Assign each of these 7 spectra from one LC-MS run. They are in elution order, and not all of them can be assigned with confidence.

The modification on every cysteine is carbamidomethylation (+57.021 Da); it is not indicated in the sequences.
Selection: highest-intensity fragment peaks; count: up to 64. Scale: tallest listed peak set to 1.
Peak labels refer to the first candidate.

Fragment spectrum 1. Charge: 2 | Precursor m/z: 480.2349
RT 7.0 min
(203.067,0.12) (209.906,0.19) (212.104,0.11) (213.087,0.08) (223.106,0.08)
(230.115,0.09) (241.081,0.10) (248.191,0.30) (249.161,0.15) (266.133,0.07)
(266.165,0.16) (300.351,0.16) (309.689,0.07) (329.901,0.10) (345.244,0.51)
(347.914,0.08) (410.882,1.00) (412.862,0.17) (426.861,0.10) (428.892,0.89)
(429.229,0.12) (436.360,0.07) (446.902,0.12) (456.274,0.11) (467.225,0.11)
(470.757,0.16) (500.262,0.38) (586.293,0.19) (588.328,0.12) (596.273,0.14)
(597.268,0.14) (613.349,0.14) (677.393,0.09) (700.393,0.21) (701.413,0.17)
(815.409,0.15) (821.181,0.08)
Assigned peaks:
y(2) 266.165
y(3) 429.229
y(4) 500.262
y(5) 613.349
y(7) 815.409
Putative peptide: GSDSIAYDK(+4) (very high, 99%)
Monoisotopic mass: 958.4545 Da | Bonds covered: 5 of 8 | Protein match: Alpha-adducin (ADD1, P35611) | Measured neutral mass: 958.455 Da | Order taken from the database: G1-S2, D3-S4, D8-K9

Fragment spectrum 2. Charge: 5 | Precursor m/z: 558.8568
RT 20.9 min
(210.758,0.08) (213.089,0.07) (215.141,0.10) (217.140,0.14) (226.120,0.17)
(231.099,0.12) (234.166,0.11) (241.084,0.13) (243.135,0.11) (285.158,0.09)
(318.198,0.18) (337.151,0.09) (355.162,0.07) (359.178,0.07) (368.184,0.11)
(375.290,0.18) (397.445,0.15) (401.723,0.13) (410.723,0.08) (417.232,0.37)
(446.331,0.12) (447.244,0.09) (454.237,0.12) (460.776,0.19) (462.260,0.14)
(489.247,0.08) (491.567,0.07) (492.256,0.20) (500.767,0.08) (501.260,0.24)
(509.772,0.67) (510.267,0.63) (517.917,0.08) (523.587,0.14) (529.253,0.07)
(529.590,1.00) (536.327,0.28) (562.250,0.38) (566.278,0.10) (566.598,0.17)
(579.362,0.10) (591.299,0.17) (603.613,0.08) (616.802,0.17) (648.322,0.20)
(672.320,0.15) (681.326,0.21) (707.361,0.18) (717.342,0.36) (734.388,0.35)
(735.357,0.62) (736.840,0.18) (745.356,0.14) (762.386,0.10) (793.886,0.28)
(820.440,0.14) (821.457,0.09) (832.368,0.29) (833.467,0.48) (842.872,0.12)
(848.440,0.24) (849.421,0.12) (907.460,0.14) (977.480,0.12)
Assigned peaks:
b(2)-17 217.140
b(2) 234.166
y(2) 318.198
int. EPQ-18 337.151
int. EPQ 355.162
b(7)-18^2 359.178
b(7)^2 368.184
y(7)-98^2 410.723
y(3) 447.244
y(8)-98^2 454.237
b(4) 462.260
b(9)^2 489.247
y(14)^3 562.250
y(10)-98^2 566.278
y(4) 579.362
b(5) 591.299
y(11)-98^2 616.802
b(6) 648.322
y(12)-98^2 681.326
a(7) 707.361
b(7)-18 717.342
b(7) 735.357
y(13)-98^2 745.356
y(14)-98^2 793.886
y(7)-98 820.440
y(14)^2 842.872
b(8) 848.440
y(8)-98 907.460
b(9) 977.480
Putative peptide: AR(+6)PMEGSLEEPQETSHSGS(ph)DK(+4)EHR(+6) (moderate, 80%); else AR(+6)PMEGSLEEPQETSHS(ph)GSDK(+4)EHR(+6) (very low, 15%)
These differ only in where the modification sits.
Protein match: Regulator of nonsense transcripts 3A (UPF3A, Q9H1J1) | Measured neutral mass: 2789.248 Da

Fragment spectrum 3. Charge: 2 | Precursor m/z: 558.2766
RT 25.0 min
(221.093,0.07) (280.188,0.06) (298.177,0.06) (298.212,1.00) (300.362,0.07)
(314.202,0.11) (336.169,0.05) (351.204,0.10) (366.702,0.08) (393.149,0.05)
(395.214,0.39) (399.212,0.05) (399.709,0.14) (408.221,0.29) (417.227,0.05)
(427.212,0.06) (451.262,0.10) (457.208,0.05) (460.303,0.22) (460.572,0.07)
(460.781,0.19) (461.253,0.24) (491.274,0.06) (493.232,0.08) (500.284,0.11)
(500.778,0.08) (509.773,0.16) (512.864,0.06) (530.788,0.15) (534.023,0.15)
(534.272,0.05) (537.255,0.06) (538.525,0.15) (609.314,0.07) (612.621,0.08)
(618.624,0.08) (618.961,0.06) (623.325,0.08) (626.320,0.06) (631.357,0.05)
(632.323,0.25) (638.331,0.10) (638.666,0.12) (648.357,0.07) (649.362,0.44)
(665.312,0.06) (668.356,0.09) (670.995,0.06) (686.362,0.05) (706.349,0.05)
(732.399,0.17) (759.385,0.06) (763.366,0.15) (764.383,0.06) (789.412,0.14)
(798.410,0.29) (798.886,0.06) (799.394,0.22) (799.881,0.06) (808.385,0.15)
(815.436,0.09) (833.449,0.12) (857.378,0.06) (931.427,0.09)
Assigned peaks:
y(2) 314.202
y(6)-98^2 366.702
y(7)-98^2 417.227
y(3) 451.262
y(7)-18^2 457.208
y(5)-18 631.357
y(5)-17 632.323
y(5) 649.362
y(6)-98 732.399
y(7)-98 833.449
y(7) 931.427
Putative peptide: ALTT(ph)PTHYK(+4) (very high, 98%)
Monoisotopic mass: 1114.5362 Da | Bonds covered: 4 of 8 | Protein match: Nuclear pore complex protein Nup98-Nup96 (NUP98, P52948) | Measured neutral mass: 1114.539 Da | Order taken from the database: A1-L2, T3-T4, P5-T6, Y8-K9

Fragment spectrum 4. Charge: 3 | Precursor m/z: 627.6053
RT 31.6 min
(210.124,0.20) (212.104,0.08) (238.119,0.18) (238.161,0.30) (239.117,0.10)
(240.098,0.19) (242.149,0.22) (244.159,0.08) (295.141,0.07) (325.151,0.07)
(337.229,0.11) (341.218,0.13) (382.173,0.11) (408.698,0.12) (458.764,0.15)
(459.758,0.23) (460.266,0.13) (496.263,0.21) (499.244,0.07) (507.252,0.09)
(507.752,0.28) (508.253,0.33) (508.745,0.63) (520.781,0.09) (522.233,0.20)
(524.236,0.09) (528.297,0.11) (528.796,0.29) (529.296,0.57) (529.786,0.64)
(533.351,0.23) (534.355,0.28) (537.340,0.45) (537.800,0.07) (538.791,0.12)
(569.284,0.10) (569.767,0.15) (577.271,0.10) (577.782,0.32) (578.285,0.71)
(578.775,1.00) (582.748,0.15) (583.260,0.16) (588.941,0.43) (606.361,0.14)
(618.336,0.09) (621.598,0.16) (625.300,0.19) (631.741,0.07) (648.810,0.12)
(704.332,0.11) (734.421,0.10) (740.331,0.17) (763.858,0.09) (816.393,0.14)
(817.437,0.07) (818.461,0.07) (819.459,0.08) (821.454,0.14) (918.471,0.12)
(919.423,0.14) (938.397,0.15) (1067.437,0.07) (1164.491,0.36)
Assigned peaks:
b(2)-18 239.117
b(2)-17 240.098
y(3) 496.263
y(9)-98^2 582.748
precursor-18^3 621.598
y(4) 625.300
y(9)^2 631.741
y(10)-98^2 648.810
y(5) 740.331
y(12)-98^2 763.858
y(7)-98 938.397
y(8)-98 1067.437
y(9)-98 1164.491
Putative peptide: QQTEK(+4)PES(ph)EDEWER(+6) (very high, 99%)
Monoisotopic mass: 1879.7871 Da | Bonds covered: 4 of 13 | Protein match: Pre-mRNA-splicing factor ATP-dependent RNA helicase DHX16 (DHX16, O60231) | Measured neutral mass: 1879.794 Da | Order taken from the database: Q1-K5, P6-E9, W12-R14

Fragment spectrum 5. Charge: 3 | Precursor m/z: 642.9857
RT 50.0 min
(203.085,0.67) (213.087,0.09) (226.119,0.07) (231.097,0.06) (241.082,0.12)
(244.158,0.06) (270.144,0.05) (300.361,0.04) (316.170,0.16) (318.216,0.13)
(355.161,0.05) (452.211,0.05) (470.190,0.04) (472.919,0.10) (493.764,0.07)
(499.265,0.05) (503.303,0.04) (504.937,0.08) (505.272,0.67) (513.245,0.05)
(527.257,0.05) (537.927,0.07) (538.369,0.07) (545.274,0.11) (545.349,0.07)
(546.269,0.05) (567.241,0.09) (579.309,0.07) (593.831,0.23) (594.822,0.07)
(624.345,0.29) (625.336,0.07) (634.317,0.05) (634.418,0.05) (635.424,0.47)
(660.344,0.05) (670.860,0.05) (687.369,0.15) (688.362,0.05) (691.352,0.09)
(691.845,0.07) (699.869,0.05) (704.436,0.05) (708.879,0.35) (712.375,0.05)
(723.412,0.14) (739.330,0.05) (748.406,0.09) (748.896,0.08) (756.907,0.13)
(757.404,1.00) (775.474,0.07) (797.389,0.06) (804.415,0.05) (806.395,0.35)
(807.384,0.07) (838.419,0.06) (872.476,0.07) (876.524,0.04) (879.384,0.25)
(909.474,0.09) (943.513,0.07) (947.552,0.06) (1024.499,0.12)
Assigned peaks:
b(2) 203.085
int. PQ 226.119
b(3) 316.170
y(5)^2 318.216
int. PQE 355.161
int. PQED 470.190
y(4) 538.369
int. PPQED 567.241
y(5) 635.424
y(13)-98^2 708.879
y(14)-98^2 757.404
y(14)-18^2 797.389
y(14)^2 806.395
y(8)-98 876.524
Putative peptide: MALPPQEDATAS(ph)PPR(+6)QK(+4) (high, 95%)
Monoisotopic mass: 1925.9315 Da | Bonds covered: 4 of 16 | Protein match: Serine/arginine repetitive matrix protein 2 (SRRM2, Q9UQ35) | Measured neutral mass: 1925.935 Da | Order taken from the database: M1-A2, P4-S12, P14-K17

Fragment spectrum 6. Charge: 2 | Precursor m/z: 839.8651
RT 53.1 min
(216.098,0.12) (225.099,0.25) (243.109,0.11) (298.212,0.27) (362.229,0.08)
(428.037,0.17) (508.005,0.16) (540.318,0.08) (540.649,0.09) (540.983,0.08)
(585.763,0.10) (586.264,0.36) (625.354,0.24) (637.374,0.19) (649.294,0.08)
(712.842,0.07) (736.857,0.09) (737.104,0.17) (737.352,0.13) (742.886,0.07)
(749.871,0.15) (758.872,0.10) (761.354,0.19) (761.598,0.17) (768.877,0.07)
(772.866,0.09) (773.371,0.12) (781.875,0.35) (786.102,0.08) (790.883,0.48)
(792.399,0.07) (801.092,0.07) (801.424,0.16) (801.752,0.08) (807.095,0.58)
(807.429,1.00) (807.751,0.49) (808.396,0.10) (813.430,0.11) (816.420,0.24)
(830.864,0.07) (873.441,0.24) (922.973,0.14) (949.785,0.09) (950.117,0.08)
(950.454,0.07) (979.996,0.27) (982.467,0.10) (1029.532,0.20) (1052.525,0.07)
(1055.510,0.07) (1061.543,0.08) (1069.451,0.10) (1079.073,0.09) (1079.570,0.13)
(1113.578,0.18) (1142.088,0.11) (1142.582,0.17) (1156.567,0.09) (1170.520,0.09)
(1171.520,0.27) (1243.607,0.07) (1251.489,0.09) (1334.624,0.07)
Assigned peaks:
b(2) 225.099
y(7) 637.374
precursor-98^2 790.883
precursor-18^2 830.864
y(11) 1113.578
Putative peptide: HSS(ph)SSTM(ox)LDGTGALGR(+6) (very low, 20%); else HSSSS(ph)TM(ox)LDGTGALGR(+6) (very low, 15%); else HSSS(ph)STM(ox)LDGTGALGR(+6) (very low, 10%); else something unlisted (low, 55%)
These differ only in where the modification sits.
Measured neutral mass: 1677.716 Da

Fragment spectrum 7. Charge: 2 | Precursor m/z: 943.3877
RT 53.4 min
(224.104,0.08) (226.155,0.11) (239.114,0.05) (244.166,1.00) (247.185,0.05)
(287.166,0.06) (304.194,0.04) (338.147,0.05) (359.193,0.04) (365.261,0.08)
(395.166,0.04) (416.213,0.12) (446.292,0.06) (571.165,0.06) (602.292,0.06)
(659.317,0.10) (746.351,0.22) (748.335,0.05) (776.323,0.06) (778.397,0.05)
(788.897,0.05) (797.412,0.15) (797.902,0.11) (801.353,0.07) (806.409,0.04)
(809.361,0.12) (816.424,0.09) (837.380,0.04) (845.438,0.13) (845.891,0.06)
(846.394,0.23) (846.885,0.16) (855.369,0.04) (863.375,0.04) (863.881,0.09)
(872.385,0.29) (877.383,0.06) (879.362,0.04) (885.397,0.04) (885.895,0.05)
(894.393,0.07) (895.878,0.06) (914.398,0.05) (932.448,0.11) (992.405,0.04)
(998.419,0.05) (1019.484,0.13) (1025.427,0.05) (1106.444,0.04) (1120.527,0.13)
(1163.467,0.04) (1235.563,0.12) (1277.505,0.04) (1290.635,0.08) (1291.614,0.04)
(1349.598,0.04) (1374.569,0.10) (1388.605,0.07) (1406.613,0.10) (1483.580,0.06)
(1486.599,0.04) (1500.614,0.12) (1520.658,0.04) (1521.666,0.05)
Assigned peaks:
y(2)-18 226.155
y(2) 244.166
y(3) 359.193
y(4) 416.213
y(5) 602.292
y(6) 659.317
y(7) 746.351
y(16)^2 809.361
precursor-98^2 894.393
y(9) 932.448
y(10) 1019.484
y(11) 1120.527
y(12) 1235.563
y(13) 1349.598
y(14)-18 1388.605
y(14) 1406.613
y(15) 1520.658
y(15) 13C 1521.666
Putative peptide: TS(ph)PNGNDTSSVSGWGDPK (high, 90%); else T(ph)SPNGNDTSSVSGWGDPK (very low, 10%)
These differ only in where the modification sits.
Monoisotopic mass: 1884.7527 Da | Bonds covered: 14 of 17 | Protein match: Trinucleotide repeat-containing gene 6A protein (TNRC6A, Q8NDV7) | Measured neutral mass: 1884.761 Da | Order taken from the database: T1-S2, S10-V11, P17-K18

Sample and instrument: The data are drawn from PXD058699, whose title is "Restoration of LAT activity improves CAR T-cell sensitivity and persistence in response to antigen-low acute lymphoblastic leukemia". This sample is of Homo sapiens origin. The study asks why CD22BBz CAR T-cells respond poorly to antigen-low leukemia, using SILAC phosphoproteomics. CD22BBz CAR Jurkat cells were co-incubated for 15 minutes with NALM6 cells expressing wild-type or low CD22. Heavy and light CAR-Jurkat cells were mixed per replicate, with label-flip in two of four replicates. Sample conditions: strain: Jurkat (CD22BBz CAR clone) co-incubated with NALM6; material: cells; time: 15 min co-incubation; extract: phosphopeptides (TiO2 and Fe-NTA enrichment); fraction: high pH fraction 6. Digested with trypsin. MS instrument: Q Exactive HF-X | fragmentation: HCD.